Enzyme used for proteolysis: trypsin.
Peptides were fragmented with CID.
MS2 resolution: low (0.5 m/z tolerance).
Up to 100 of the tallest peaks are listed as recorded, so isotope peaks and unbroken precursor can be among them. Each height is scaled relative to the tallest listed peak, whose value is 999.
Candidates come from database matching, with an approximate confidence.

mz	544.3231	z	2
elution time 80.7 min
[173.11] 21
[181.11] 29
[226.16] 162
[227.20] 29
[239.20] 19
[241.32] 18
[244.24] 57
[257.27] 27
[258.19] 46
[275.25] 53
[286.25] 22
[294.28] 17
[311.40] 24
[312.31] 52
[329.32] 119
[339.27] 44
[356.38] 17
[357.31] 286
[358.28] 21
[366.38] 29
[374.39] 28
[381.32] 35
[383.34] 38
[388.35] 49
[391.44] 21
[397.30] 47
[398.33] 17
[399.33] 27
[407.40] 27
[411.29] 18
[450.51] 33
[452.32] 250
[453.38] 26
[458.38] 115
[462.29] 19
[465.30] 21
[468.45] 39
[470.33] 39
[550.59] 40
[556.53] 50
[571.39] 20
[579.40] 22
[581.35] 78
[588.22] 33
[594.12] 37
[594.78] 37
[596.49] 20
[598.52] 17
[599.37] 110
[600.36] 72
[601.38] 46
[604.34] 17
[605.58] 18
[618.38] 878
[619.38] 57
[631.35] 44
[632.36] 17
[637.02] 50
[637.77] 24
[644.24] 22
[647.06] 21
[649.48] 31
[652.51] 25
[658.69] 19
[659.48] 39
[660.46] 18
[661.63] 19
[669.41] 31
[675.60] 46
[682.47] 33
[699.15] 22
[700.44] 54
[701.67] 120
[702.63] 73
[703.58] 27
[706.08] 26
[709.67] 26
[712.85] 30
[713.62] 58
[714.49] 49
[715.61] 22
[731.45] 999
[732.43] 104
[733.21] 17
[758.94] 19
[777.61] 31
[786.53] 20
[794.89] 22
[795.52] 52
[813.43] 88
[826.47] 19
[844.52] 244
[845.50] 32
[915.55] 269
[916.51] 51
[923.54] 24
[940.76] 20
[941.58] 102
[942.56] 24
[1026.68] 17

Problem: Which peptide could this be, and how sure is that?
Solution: ATALIETLQK
Reliability: very strong, 99%

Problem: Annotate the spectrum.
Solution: 173.11 b2+; 226.16 b3-H2O+; 244.24 b3+; 258.19 y2-NH3+; 275.25 y2+; 329.32 a4+; 339.27 b4-H2O+; 357.31 b4+; 358.28 b4+ 13C; 388.35 y3+; 452.32 b5-H2O+; 453.38 b5-H2O+ 13C; 458.38 y8++; 470.33 b5+; 571.39 a6+; 581.35 b6-H2O+; 599.37 b6+; 618.38 y5+; 619.38 y5+ 13C; 682.47 b7-H2O+; 700.44 b7+; 731.45 y6+; 732.43 y6+ 13C; 795.52 b8-H2O+; 813.43 b8+; 844.52 y7+; 845.50 y7+ 13C; 915.55 y8+; 916.51 y8+ 13C; 923.54 b9-H2O+; 941.58 b9+; 942.56 b9+ 13C